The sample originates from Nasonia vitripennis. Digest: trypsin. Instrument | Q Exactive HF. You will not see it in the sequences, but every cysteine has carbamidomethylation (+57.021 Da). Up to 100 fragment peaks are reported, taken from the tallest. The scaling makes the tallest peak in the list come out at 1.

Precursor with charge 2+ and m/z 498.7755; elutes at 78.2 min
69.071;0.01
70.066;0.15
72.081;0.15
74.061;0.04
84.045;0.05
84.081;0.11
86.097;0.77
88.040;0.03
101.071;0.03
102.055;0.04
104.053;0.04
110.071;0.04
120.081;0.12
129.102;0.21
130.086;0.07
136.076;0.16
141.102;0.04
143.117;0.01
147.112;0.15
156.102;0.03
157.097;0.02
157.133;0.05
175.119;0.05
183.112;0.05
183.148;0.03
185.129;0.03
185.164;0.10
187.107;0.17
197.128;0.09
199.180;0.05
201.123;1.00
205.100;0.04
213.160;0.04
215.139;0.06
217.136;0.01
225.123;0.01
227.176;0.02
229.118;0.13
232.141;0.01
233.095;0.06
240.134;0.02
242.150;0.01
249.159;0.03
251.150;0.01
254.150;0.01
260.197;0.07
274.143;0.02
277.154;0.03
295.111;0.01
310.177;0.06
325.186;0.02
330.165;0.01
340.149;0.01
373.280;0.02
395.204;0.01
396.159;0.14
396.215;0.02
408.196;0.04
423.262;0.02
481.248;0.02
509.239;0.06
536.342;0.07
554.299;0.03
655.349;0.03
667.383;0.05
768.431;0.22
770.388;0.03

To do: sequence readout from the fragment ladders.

Precursor record: m/z 498.7755 | charge 2+ | neutral mass 995.536 Da.

The y series goes from the C-terminus, and its starting value is water plus a proton (19.018):
y1 147.112: +128.094 = K
y2 260.197: +113.085 = L/I
y3 373.280: +113.083 = L/I
y4 536.342: +163.062 = Y
y5 667.383: +131.041 = M
y6 768.431: +101.048 = T
What remains between the final y ion and the whole peptide (MH+)? 228.11 = perhaps D + L/I, or E + V, or M + P (order unknown)

With a proton (1.007) as the starting point, the b ladder from the N-terminus reads:
b2 229.118: +228.111 = perhaps D + L/I, or E + V, or M + P (order unknown)
b3 330.165: +101.047 = T

Result: [gap 228.111]TMYLLK, incomplete where a mass is shown. L stands for leucine or isoleucine, which have the same mass.

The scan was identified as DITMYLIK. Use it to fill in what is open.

The gap of 228.111 is DI, calculated 228.111.
Total: 995.536 Da calculated, 995.536 Da from the precursor.

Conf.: very high, 99%
Annotated peaks:
201.12,a2
86.10,Imm-L/I
768.43,y6
129.10,y1-H2O
136.08,Imm-Y
147.11,y1
396.16,internal TMY
229.12,b2
84.08,Imm-K-NH3
197.13,internal IT-H2O
130.09,y1-NH3
260.20,y2
536.34,y4
509.24,internal ITMY
215.14,internal IT
233.10,internal TM
667.38,y5
199.18,internal LI-CO
104.05,Imm-M
205.10,internal TM-CO
408.20,internal MYL
74.06,Imm-T
88.04,a1
249.16,internal YL-CO
277.15,internal YL
373.28,y3
227.18,internal LI
330.17,b3
295.11,internal MY